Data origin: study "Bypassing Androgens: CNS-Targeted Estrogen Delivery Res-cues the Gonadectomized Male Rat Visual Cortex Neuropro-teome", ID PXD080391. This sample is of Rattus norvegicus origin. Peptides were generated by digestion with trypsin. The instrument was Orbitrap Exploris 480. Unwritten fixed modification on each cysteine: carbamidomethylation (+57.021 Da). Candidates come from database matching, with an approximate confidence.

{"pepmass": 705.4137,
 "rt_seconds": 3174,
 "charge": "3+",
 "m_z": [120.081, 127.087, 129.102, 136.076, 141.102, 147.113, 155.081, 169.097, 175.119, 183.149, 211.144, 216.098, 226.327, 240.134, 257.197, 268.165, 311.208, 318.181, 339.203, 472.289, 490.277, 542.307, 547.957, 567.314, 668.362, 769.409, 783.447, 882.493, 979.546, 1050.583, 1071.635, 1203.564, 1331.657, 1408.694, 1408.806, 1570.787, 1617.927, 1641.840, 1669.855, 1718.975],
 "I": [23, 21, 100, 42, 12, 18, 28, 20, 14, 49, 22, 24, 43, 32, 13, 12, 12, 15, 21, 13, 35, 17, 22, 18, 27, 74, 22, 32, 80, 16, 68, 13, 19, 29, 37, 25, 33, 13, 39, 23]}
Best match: GPLKTPIAAGHPSMNLLLRK
Posterior probability: 0.90
Mods: none | Error: -0.1 ppm | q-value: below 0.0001 | From protein: Isocitrate dehydrogenase [NAD] subunit alpha, mitochondrial (Idh3a, Q99NA5) | Position in protein: 97-116 | Taxon: Rattus norvegicus | Precursor neutral mass: 2113.219 Da
What each peak is:
- a2, 127.087
- y1-H2O, 129.102
- y1, 147.113
- b2, 155.081
- b3, 268.165
- y9, 1071.635
- y15, 1617.927
- y16, 1718.975